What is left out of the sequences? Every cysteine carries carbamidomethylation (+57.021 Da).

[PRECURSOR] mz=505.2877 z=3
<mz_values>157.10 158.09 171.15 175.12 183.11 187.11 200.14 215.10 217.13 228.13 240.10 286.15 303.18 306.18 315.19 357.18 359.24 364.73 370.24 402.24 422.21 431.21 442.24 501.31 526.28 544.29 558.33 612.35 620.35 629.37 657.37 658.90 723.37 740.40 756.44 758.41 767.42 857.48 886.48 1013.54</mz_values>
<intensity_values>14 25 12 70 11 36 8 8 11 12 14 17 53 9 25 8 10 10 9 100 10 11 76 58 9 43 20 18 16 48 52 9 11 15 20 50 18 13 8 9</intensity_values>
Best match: VGMKQIVEQVVGAR (confidence 99%)
Modifications: none
Bond coverage: 9 of 13
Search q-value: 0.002
Measured neutral mass: 1512.841 Da
Stretches of unproven order: V1-G2, M3-Q5, G12-A13
What each peak is: y1 at 175.12 | y3 at 303.18 | y4 at 402.24 | y5 at 501.31 | y6 at 629.37 | y6 2+ at 315.19 | y7 at 758.41 | y8 at 857.48 | b2 at 157.10 | b5 at 544.29 | b6 at 657.37 | b7 at 756.44 | b9 at 1013.54 | y1-NH3 at 158.09 | y3-NH3 at 286.15 | y6-NH3 at 612.35 | y7-H2O at 740.40 | b5-H2O at 526.28 | QV-CO internal at 200.14 | QV internal at 228.13 | VEQ internal at 357.18 | KQI internal at 370.24

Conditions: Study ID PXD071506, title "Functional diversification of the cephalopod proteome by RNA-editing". Species listed for the study: Homo sapiens and Doryteuthis pealeii. Digestion protease: trypsin. Precursors were fragmented using HCD; instrument: Orbitrap Exploris 480.